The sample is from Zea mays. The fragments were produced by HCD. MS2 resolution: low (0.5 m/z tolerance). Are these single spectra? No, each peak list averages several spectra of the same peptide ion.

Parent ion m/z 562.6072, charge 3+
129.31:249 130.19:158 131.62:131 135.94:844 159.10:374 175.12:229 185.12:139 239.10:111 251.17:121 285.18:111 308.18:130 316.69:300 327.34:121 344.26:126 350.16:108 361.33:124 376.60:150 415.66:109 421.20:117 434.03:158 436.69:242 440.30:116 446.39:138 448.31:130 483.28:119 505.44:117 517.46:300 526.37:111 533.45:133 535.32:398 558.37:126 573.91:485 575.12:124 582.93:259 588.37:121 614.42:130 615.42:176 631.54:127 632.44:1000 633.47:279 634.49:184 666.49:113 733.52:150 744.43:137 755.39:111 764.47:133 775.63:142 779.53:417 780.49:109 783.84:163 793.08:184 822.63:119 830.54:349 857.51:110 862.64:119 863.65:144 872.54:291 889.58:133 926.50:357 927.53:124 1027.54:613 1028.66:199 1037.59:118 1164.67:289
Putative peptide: TGYSIHTFFPSSWR, near certain
Modifications: none
Chemical formula: C80H108N20O21
Explained intensity: 49%
What each peak is:
129.31:249 [none] 130.19:158 [none] 131.62:131 [none] 135.94:844 [imm Y] 159.10:374 [none] 175.12:229 [y1] 185.12:139 [none] 239.10:111 [none] 251.17:121 [none] 285.18:111 [none] 308.18:130 [none] 316.69:300 [y5^2+] 327.34:121 [none] 344.26:126 [y2-17] 350.16:108 [none] 361.33:124 [y2] 376.60:150 [none] 415.66:109 [none] 421.20:117 [none] 434.03:158 [none] 436.69:242 [none] 440.30:116 [none] 446.39:138 [none] 448.31:130 [y3] 483.28:119 [none] 505.44:117 [none] 517.46:300 [none] 526.37:111 [none] 533.45:133 [none] 535.32:398 [y4] 558.37:126 [none] 573.91:485 [y9-18^2+] 575.12:124 [none] 582.93:259 [y9^2+] 588.37:121 [none] 614.42:130 [none] 615.42:176 [none] 631.54:127 [none] 632.44:1000 [y5] 633.47:279 [y5 isotope] 634.49:184 [none] 666.49:113 [none] 733.52:150 [none] 744.43:137 [none] 755.39:111 [none] 764.47:133 [y12^2+] 775.63:142 [none] 779.53:417 [y6] 780.49:109 [y6 isotope] 783.84:163 [none] 793.08:184 [y13^2+] 822.63:119 [none] 830.54:349 [none] 857.51:110 [none] 862.64:119 [none] 863.65:144 [none] 872.54:291 [none] 889.58:133 [none] 926.50:357 [y7] 927.53:124 [y7 isotope] 1027.54:613 [y8] 1028.66:199 [y8 isotope] 1037.59:118 [none] 1164.67:289 [y9]